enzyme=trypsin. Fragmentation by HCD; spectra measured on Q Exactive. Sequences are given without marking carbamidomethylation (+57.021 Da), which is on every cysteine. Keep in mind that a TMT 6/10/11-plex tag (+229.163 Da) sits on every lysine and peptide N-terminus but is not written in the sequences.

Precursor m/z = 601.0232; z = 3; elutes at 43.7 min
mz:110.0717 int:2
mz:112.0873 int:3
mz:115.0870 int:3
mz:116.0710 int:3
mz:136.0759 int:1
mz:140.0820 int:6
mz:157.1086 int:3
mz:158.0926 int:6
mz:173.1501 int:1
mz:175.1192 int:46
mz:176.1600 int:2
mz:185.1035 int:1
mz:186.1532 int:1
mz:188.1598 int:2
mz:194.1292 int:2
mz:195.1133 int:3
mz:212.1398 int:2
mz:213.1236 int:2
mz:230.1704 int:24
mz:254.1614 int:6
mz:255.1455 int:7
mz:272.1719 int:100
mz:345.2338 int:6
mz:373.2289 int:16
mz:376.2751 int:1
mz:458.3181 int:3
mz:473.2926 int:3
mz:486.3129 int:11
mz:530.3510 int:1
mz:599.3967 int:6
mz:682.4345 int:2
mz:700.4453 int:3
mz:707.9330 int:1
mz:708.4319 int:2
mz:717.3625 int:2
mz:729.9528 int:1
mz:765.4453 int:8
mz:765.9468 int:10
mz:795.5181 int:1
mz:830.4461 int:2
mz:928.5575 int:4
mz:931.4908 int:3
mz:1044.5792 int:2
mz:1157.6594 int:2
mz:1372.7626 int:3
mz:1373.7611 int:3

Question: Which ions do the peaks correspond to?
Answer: 175.1192 = y(1)+; 272.1719 = y(2)+; 373.2289 = b(1)+; 486.3129 = b(2)+; 599.3967 = b(3)+; 700.4453 = b(4)+; 928.5575 = b(6)+; 707.9330 = b(8)++; 765.4453 = b(9)++; 157.1086 = y(1)-H2O+; 158.0926 = y(1)-NH3+; 254.1614 = y(2)-H2O+; 255.1455 = y(2)-NH3+; 682.4345 = b(4)-H2O+; 795.5181 = b(5)-H2O+; 345.2338 = a(1)+; 458.3181 = a(2)+; 473.2926 = internal-KD; 717.3625 = internal-DEKD; 112.0873 = immonium R-NH3; 230.1704 = cleaved tag; 765.9468 = b(9)++ isotope

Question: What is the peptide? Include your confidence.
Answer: E[Methyl]LLTLDEKDPR
P(correct): 90%

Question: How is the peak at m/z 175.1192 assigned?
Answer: The peak at m/z 175.1192 is the ion y(1)+, which here means the last residue (R), charge 1+.

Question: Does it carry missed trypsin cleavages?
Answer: Yes: after K8 (1 in all).

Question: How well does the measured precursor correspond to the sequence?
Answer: Error +4.4 ppm vs. calculated m/z 601.0206.